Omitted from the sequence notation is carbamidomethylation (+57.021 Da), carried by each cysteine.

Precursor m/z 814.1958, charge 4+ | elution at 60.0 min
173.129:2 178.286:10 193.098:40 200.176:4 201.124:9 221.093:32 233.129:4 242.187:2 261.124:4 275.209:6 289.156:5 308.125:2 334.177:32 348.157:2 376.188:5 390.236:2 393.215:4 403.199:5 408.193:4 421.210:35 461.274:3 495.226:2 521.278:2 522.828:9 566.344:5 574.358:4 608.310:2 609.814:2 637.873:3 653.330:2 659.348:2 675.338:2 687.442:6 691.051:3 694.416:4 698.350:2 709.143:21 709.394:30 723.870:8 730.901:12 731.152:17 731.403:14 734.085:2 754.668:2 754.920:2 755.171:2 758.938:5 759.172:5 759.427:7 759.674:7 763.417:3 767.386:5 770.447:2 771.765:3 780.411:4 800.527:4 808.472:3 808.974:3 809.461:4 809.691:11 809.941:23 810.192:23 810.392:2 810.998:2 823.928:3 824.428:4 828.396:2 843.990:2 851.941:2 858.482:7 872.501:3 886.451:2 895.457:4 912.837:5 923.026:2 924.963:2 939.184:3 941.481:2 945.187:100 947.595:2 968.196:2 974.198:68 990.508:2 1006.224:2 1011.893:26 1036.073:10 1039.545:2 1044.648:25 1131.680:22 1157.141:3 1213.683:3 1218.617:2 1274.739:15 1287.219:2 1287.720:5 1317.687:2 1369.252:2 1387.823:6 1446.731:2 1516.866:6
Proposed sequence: GYLSPYFINKPETGAVELE(me)SPFILLADKK
Estimated probability: 0.90
Other candidates: none close
Theoretical neutral mass: 3252.7322 Da | Precursor mass error: +6.7 ppm | Bonds covered: 24 of 28 | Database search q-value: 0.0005 | Protein: Chaperonin GroEL (groEL, P0A6F7) | Position in protein: 198-226 | Species: Escherichia coli | Measured neutral mass: 3252.754 Da | Residues whose order the peaks leave open: G1-Y2, N9-K10, P11-E12
Fragment assignments: {"275.21": "y(2)", "390.24": "y(3)", "461.27": "y(4)", "574.36": "y(5)", "687.44": "y(6)", "800.53": "y(7)", "947.60": "y(8)", "1044.65": "y(9)", "522.83": "y(9) 2+", "1131.68": "y(10)", "566.34": "y(10) 2+", "1274.74": "y(11)", "637.87": "y(11) 2+", "1387.82": "y(12)", "694.42": "y(12) 2+", "1516.87": "y(13)", "758.94": "y(13) 2+", "808.47": "y(14) 2+", "843.99": "y(15) 2+", "872.50": "y(16) 2+", "923.03": "y(17) 2+", "1036.07": "y(19) 2+", "691.05": "y(19) 3+", "1157.14": "y(21) 2+", "771.77": "y(21) 3+", "1213.68": "y(22) 2+", "809.46": "y(22) 3+", "1287.22": "y(23) 2+", "858.48": "y(23) 3+", "912.84": "y(24) 3+", "945.19": "y(25) 3+", "974.20": "y(26) 3+", "730.90": "y(26) 4+", "1011.89": "y(27) 3+", "759.17": "y(27) 4+", "221.09": "b(2)", "334.18": "b(3)", "421.21": "b(4)", "828.40": "b(7)", "941.48": "b(8)", "990.51": "b(18) 2+", "403.20": "b(4)-H2O", "810.39": "b(7)-H2O", "924.96": "b(17)-H2O 2+", "1218.62": "b(22)-H2O 2+", "193.10": "a(2)", "393.22": "a(4)", "809.69": "precursor-H2O 4+", "809.94": "precursor-NH3 4+", "173.13": "internal LS-CO", "201.12": "internal LS", "233.13": "internal PY-CO", "261.12": "internal PY", "348.16": "internal SPY", "408.19": "internal PYF", "495.23": "internal SPYF", "521.28": "internal PYFI", "763.42": "internal PYFINK", "731.15": "y(26) 4+ 13C", "731.40": "y(26) 4+ 13C2", "759.43": "y(27) 4+ 13C", "759.67": "y(27) 4+ 13C2", "808.97": "y(14) 2+ 13C", "810.19": "precursor-NH3 4+ 13C", "1287.72": "y(23) 2+ 13C"}

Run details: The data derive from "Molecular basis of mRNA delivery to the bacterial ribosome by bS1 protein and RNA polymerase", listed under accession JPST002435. The sample originates from Escherichia coli. Whole-cell cross-linking of E. coli, RpoB pull-down, digestion, peptide size-exclusion chromatography fractionation; LC-MS/MS on Orbitrap Fusion Lumos. Experimental condition: fraction: peptide SEC fraction 5. The enzyme used for digestion was trypsin. The instrument was Orbitrap Fusion Lumos, and the fragmentation method was HCD.